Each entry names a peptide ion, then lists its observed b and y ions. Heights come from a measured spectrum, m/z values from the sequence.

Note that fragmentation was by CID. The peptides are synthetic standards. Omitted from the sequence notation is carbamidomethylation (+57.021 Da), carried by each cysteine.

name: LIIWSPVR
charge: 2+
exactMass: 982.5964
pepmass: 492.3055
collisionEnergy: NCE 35
Ion m/z, Int. [%], Annotation
227.175, 42, b2
340.259, 17, b3
371.240, 8, y3
379.221, 49, y6^2
458.272, 32, y4
526.339, 11, b4
613.371, 4, b5
644.352, 58, y5
757.436, 100, y6
870.520, 1, y7

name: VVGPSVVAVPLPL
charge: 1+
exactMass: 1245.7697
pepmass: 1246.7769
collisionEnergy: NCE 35
Ion m/z, Int. [%], Annotation
439.292, 3, y4
440.250, 2, b5
539.319, 7, b6
609.397, 5, y6
638.387, 11, b7
708.465, 2, y7
709.424, 22, b8
808.493, 64, b9
905.545, 4, b10
1018.630, 100, b11
1048.640, 16, y11
1115.682, 10, b12

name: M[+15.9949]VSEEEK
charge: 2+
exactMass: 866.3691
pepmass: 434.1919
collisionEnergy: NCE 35
Ion m/z, Int. [%], Annotation
147.113, 8, y1
247.111, 27, b2
276.155, 25, y2
311.140, 3, y5^2
334.143, 8, b3
405.198, 9, y3
463.186, 6, b4
534.241, 15, y4
592.228, 11, b5
621.273, 100, y5
720.341, 6, y6
721.271, 5, b6

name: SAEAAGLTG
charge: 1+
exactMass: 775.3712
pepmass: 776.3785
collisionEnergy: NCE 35
Ion m/z, Int. [%], Annotation
418.230, 4, y5
430.193, 7, b5
487.215, 8, b6
489.267, 4, y6
600.299, 98, b7
618.309, 3, y7
701.346, 100, b8

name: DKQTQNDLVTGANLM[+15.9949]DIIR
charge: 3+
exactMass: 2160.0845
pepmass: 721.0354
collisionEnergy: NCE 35
Ion m/z, Int. [%], Annotation
244.129, 3, b2
288.203, 25, y2
372.188, 2, b3
388.720, 7, y6^2
401.287, 10, y3
415.686, 4, b7^2
445.742, 11, y7^2
472.228, 8, b8^2
473.235, 7, b4
481.260, 13, y8^2
509.771, 16, y9^2
516.314, 36, y4
521.762, 41, b9^2
560.295, 98, y10^2
572.286, 53, b10^2
600.796, 26, b11^2
601.294, 5, b5
609.829, 23, y11^2
636.315, 66, b12^2
663.349, 75, y5
666.371, 5, y12^2
693.336, 42, b13^2
715.337, 5, b6
749.878, 85, b14^2
776.433, 44, y6
780.906, 3, y14^2
823.396, 31, b15^2
830.364, 7, b7
880.910, 12, b16^2
890.476, 59, y7
895.459, 2, y16^2
937.452, 64, b17^2
943.448, 30, b8
959.489, 3, y17^2
961.514, 21, y8
993.994, 100, b18^2
1018.535, 48, y9
1023.536, 1, y18^2
1042.516, 60, b9
1119.583, 38, y10
1143.564, 18, b10
1200.585, 8, b11
1218.651, 4, y11
1271.623, 4, b12
1385.666, 2, b13

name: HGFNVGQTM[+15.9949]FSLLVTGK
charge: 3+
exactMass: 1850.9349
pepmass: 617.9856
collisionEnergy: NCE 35
Ion m/z, Int. [%], Annotation
204.134, 9, y2
278.137, 2, b5^2
305.182, 43, y3
306.648, 9, b6^2
342.156, 4, b3
370.677, 4, b7^2
404.250, 34, y4
421.201, 17, b8^2
432.763, 9, y8^2
456.199, 9, b4
494.719, 17, b9^2
506.281, 13, y9^2
517.334, 25, y5
555.267, 25, b5
556.805, 38, y10^2
568.253, 21, b10^2
612.289, 40, b6
630.419, 17, y6
649.345, 11, y12^2
668.311, 17, b12^2
698.879, 4, y13^2
717.451, 40, y7
724.853, 72, b13^2
740.347, 32, b7
774.387, 100, b14^2
824.911, 42, b15^2
841.395, 8, b8
864.519, 45, y8
988.431, 9, b9
1011.554, 13, y9
1112.602, 9, y10

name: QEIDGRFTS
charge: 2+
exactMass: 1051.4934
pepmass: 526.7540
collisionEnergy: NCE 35
Ion m/z, Int. [%], Annotation
258.108, 18, b2
354.166, 27, y3
371.193, 9, b3
398.203, 45, y7^2
474.233, 27, b8^2
510.267, 27, y4
567.289, 55, y5
682.315, 100, y6
795.400, 36, y7

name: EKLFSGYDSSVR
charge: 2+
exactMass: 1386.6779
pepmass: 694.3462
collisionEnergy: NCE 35
Ion m/z, Int. [%], Annotation
258.145, 9, b2
361.219, 3, y3
371.229, 28, b3
448.251, 41, y4
518.297, 20, b4
563.278, 15, y5
565.777, 1, y10^2
605.329, 6, b5
629.825, 14, y11^2
662.351, 4, b6
726.342, 13, y6
783.363, 57, y7
825.414, 3, b7
870.395, 100, y8
940.441, 21, b8
1017.464, 97, y9
1027.473, 1, b9
1130.548, 78, y10
1213.573, 3, b11